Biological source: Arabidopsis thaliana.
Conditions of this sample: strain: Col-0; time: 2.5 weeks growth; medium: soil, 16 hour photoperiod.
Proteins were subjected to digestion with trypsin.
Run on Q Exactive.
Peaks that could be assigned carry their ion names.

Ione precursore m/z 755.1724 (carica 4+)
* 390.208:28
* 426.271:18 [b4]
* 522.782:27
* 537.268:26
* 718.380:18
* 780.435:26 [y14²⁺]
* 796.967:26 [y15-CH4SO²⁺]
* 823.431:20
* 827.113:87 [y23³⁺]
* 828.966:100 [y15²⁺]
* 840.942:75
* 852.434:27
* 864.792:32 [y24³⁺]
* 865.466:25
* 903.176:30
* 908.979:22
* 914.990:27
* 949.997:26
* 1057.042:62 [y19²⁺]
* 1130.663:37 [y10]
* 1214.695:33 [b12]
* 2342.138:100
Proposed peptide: IAQIIGPVLDVAFPPGKM(ox)PNIYNALVVK + an aluminium ion in place of three protons (+23.958 Da) (site open)
Confidence in the match: tentative
Neutral mass: 3016.660 Da